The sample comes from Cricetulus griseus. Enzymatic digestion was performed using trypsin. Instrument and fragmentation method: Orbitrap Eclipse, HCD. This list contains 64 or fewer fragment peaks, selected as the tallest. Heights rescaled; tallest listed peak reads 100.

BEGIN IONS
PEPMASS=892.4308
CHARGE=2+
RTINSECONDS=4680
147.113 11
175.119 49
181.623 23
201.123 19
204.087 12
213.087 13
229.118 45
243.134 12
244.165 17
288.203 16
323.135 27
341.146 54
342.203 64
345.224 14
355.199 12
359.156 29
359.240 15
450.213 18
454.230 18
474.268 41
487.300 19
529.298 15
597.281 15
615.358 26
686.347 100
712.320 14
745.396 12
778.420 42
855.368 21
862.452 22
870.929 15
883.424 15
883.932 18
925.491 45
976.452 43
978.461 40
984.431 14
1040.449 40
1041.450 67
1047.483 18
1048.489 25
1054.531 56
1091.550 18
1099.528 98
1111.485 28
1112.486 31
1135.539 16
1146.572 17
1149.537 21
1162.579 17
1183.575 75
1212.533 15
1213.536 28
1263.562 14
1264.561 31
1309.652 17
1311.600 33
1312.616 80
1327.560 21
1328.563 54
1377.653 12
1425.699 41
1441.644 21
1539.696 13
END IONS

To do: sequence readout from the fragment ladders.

Precursor neutral mass is 1782.847 Da (m/z 892.4308, charge state 2+).

y ions in order from the C-terminus, measured from water plus a proton (19.018):
y1 175.119: +156.101 = R
y2 288.203: +113.084 = L/I
y3 359.240: +71.037 = A
y4 487.300: +128.060 = Q
y5 615.358: +128.058 = Q
y6 778.420: +163.062 = Y
y7 925.491: +147.071 = F
y8 1054.531: +129.040 = E
y9 1183.575: +129.044 = E
y10 1312.616: +129.041 = E
y11 1425.699: +113.083 = L/I
Gap from the last y ion to MH+: 358.16 = a gap (residues unknown)

Putting the steps together: [358.16]LEEEFYQQALR. This is not a full sequence. I and L are not distinguished.

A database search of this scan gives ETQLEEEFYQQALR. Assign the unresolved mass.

358.16 = ETQ (calculated 358.149)
Its calculated mass is 1782.842 Da, and the precursor gives 1782.847.

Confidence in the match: confident
Peak labels: 175.119 [y1]; 288.203 [y2]; 359.240 [y3]; 487.300 [y4]; 615.358 [y5]; 778.420 [y6]; 925.491 [y7]; 1054.531 [y8]; 1183.575 [y9]; 1312.616 [y10]; 1425.699 [y11]; 359.156 [b3]; 213.087 [b2-H2O]; 341.146 [b3-H2O]; 454.230 [b4-H2O]; 712.320 [b6-H2O]; 883.424 [p-H2O^2]; 883.932 [p-H2O^2 M+1]